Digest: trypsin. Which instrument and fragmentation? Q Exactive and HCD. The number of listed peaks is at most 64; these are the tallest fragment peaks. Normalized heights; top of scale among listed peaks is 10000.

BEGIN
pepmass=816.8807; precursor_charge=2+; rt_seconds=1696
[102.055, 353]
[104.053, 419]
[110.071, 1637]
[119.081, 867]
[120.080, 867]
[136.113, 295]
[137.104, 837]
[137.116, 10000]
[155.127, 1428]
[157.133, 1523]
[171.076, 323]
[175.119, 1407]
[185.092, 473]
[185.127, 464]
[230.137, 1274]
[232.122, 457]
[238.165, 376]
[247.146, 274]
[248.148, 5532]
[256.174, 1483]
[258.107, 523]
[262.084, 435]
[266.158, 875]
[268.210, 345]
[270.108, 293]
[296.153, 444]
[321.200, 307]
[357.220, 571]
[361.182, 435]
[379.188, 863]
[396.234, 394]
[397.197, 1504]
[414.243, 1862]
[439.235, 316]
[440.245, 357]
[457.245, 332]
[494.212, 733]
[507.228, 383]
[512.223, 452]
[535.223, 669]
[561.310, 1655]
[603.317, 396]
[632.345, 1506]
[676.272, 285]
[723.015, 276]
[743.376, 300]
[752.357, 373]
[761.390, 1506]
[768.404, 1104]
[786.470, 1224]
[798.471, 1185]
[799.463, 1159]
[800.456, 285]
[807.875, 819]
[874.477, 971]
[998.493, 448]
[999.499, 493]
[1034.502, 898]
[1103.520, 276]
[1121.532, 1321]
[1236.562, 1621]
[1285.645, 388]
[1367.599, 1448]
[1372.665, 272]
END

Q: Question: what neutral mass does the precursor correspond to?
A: A neutral mass of 1631.747 Da follows from (m/z − 1.00728) × 2.

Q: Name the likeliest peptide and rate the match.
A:
- EK(+8.01)MDSC(+57.02)IEAFGTTK(+8.01): high

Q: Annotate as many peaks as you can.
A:
- 155.13: y1
- 256.17: y2
- 357.22: y3
- 414.24: y4
- 561.31: y5
- 632.35: y6
- 761.39: y7
- 874.48: y8
- 1034.50: y9
- 1121.53: y10
- 1236.56: y11
- 1367.60: y12
- 752.36: y13++
- 266.16: b2
- 397.20: b3
- 512.22: b4
- 137.12: y1-H2O
- 396.23: y4-H2O
- 743.38: y7-H2O
- 1103.52: y10-H2O
- 248.15: b2-H2O
- 379.19: b3-H2O
- 494.21: b4-H2O
- 102.06: a1
- 238.17: a2
- 807.88: prec-H2O++
- 104.05: immonium M
- 120.08: immonium F

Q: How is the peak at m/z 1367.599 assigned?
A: The identity of the m/z 1367.599 peak is y12: the last 12 residues (MDSCIEAFGTTK), charge 1+.

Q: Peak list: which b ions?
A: b2, b3 and b4.

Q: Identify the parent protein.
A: DNA-directed RNA polymerase I subunit RPA49 (POLR1E, Q9GZS1), residues 133 to 146.

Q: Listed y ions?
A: y1, y2, y3, y4, y5, y6, y7, y8, y9, y10, y11, y12 and y13.